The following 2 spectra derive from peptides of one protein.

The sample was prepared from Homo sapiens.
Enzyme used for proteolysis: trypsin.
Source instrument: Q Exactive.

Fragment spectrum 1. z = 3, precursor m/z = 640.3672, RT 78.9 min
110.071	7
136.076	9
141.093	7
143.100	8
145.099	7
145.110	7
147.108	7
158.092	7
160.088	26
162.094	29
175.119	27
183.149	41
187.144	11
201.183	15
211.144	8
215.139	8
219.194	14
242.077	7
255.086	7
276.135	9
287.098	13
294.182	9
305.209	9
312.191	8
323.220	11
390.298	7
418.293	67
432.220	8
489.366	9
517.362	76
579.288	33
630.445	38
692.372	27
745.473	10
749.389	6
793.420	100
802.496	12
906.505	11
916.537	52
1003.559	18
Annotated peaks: y6 793.420; b2 517.362; b1 418.293; b6 916.537; int PI-CO 183.149; b3 630.445; y4 579.288; y1 175.119; y5 692.372; y8 1003.559; int N(deam)GN 287.098; b5 802.496; y7 906.505; int IT-CO 187.144; b4 745.473; a2 489.366; int PIT-H2O 294.182; int FQ 276.135; y3 432.220; int PI 211.144; int IT 215.139; int PIT 312.191; y1-NH3 158.092; a1 390.298
Putative peptide: (itraq8)-LVIN(deam)GNPITIFQER, probability 99%

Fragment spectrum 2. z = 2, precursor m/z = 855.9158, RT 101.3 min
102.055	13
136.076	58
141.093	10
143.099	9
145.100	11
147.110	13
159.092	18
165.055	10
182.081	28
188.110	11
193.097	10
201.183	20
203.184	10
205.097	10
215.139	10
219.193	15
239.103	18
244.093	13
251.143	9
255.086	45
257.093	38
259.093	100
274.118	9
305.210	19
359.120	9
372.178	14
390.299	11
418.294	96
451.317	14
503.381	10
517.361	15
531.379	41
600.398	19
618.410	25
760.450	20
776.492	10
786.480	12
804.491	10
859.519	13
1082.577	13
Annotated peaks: b1 418.294; imm Y 136.076; b2 531.379; y1 182.081; b3 618.410; b3-H2O 600.398; intact tag 305.210; y2 239.103; imm W 159.092; b6 1082.577; imm E 102.055; int NE 244.093; b4-H2O 786.480; a1 390.299; int FG 205.097; a4 776.492; b4 804.491; a2 503.381; int DNE 359.120; int SW 274.118
Putative peptide: (itraq8)-LISWYDNEFGY, probability 99%

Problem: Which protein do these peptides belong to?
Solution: Glyceraldehyde-3-phosphate dehydrogenase (GAPDH, P04406).

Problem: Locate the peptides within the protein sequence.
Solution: LVINGNPITIFQER (67-80), LISWYDNEFGY (310-320).

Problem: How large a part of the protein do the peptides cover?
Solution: Of the 335 residues in the protein, the peptides cover 25, or 7%.